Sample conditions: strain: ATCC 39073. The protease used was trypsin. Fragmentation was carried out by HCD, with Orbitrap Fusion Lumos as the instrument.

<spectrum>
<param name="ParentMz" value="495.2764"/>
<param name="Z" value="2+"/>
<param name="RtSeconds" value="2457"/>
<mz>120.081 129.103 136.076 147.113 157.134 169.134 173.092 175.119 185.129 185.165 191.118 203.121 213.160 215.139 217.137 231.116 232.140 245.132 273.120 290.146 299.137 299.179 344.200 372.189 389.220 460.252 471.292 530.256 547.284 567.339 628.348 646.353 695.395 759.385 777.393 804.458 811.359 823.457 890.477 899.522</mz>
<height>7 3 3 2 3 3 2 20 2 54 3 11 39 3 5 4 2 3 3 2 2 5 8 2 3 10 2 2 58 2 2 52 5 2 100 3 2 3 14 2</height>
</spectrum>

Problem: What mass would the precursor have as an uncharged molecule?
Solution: Using (m/z − 1.00728) × 2, the mass is 988.538 Da.

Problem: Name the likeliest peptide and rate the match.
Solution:
1. VLMVSAVDR (prob. 99%)

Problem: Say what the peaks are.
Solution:
777.393 → y7
547.284 → y5
185.165 → a2
646.353 → y6
213.160 → b2
175.119 → y1
890.477 → y8
203.121 → MV-28 internal
460.252 → y4
344.200 → b3
217.137 → LM-28 internal
231.116 → MV internal
245.132 → LM internal
273.120 → y2-17
759.385 → y7-18
372.189 → y3-17
290.146 → y2
628.348 → y6-18
530.256 → y5-17

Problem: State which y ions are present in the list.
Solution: y1, y2, y4, y5, y6, y7 and y8.

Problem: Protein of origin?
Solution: Quinate 5-dehydrogenase (Moth_0149, Q2RM52), residues 119 to 127 (other genes whose proteins hold it: 2).

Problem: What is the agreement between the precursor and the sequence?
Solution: The error is +0.7 ppm relative to the theoretical m/z of 495.2761.

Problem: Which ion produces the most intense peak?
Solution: It is y7 at m/z 777.393: the last 7 residues (MVSAVDR), charge 1+.